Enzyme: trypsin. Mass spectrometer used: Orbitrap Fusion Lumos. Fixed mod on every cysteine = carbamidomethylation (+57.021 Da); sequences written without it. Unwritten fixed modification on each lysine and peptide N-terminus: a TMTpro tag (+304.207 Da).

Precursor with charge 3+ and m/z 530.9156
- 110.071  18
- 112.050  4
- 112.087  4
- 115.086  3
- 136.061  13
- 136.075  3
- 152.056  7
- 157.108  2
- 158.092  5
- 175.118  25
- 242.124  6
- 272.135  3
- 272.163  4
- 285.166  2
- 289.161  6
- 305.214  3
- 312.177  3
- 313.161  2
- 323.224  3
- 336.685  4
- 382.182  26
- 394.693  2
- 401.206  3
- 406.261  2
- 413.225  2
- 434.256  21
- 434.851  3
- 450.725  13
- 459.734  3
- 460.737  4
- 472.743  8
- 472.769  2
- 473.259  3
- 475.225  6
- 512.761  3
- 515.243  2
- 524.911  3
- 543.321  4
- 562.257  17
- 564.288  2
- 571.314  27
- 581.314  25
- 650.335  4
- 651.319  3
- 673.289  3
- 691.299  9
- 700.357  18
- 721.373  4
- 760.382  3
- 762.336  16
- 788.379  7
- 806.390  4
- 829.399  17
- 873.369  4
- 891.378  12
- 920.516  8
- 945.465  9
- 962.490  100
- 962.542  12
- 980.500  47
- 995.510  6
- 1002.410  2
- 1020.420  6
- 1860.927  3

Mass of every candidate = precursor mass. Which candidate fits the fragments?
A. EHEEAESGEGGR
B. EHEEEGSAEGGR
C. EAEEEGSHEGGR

A. Series b and y, matched ions: 14 for A, 9 for B and 3 for C.

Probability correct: 0.99
Annotation: 175.118: y1, 289.161: y3, 475.225: y5, 562.257: y6, 691.299: y7, 762.336: y8, 891.378: y9, 1020.420: y10, 434.256: b1, 571.314: b2, 700.357: b3, 829.399: b4, 450.725: b5 2+, 515.243: b6 2+, 157.108: y1-H2O, 158.092: y1-NH3, 272.135: y3-NH3, 673.289: y7-H2O, 873.369: y9-H2O, 1002.410: y10-H2O, 406.261: a1, 543.321: a2, 524.911: precursor-H2O 3+, 110.071: imm H, 112.087: imm R-NH3, 305.214: whole tag